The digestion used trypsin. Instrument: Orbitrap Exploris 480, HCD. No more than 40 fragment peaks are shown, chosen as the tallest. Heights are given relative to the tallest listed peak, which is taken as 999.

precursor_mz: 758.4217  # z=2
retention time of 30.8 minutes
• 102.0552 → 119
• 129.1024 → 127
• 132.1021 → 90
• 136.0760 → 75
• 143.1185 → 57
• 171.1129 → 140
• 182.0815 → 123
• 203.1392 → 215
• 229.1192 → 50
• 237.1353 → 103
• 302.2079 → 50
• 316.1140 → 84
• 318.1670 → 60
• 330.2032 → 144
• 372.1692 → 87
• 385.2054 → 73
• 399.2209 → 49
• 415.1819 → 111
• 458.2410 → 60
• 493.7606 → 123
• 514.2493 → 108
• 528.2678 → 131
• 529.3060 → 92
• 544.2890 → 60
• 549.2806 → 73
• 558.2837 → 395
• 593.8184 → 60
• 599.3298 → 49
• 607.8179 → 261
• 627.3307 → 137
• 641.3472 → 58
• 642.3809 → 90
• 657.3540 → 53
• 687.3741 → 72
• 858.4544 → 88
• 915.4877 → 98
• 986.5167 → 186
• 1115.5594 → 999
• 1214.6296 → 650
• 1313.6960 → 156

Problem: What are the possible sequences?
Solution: KLESALDTGAEVVAL (99%)

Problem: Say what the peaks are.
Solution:
- 132.1021: y1
- 203.1392: y2
- 302.2079: y3
- 642.3809: b6
- 858.4544: b8
- 915.4877: b9
- 458.2410: b9++
- 986.5167: b10
- 493.7606: b10++
- 1115.5594: b11
- 558.2837: b11++
- 1214.6296: b12
- 607.8179: b12++
- 1313.6960: b13
- 657.3540: b13++
- 549.2806: b11-H2O++
- 143.1185: internal-VA-CO
- 171.1129: internal-VA
- 229.1192: internal-LD
- 102.0552: immonium E